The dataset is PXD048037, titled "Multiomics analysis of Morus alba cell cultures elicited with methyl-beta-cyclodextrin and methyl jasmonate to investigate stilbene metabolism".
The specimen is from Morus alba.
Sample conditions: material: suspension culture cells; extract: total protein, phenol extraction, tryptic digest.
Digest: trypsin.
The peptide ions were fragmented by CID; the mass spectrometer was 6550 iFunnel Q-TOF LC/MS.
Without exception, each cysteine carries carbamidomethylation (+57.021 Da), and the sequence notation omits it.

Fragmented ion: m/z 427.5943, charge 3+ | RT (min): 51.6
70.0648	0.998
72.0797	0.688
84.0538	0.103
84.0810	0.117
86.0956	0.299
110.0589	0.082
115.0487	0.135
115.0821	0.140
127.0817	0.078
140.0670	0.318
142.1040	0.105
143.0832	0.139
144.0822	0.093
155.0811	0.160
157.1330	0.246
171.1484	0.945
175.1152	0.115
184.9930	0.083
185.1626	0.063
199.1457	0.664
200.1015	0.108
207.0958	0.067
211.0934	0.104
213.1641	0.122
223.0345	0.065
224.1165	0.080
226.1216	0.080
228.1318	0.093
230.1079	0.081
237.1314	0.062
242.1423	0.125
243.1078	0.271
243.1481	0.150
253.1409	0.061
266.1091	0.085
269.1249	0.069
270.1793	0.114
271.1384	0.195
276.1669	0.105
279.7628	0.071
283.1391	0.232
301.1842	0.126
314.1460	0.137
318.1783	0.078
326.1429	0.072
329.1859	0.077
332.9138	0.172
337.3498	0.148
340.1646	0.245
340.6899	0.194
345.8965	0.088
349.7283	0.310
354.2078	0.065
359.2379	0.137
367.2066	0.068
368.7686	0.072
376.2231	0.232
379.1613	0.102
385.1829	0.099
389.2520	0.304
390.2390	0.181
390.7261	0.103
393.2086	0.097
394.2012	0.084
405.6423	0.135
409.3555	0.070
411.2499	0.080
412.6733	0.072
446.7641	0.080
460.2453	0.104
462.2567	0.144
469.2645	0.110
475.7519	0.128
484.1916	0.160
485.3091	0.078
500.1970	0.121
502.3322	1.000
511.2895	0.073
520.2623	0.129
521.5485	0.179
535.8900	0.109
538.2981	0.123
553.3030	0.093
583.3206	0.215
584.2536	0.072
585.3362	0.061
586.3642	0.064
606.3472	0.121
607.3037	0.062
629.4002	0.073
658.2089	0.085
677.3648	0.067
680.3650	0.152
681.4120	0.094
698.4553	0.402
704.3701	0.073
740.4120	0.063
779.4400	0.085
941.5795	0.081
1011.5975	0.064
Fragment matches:
y2: 276.17
y3: 389.25
y4: 502.33
y6: 698.46
y6^2: 349.73
y10: 1011.60
b2: 199.15
b3: 270.18
b7: 583.32
b8: 680.37
b9: 779.44
y4-NH3: 485.31
a2: 171.15
internal AA: 143.08
internal AAG: 200.10
internal GAN: 243.11
internal AAGA: 271.14
internal ANP: 283.14
internal AGAN: 314.15
imm P: 70.06
imm V: 72.08
imm L/I: 86.10
Candidate: VVAAGANPVLITR
ID confidence: very strong, 99%
PTMs: none | Elemental formula: C57H101N17O16 | Monoisotopic mass: 1279.7612 Da | Backbone bonds with an ion: 7 of 12 | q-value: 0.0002 | Observed mass: 1279.761 Da | Order taken from the database: A4-N7, T12-R13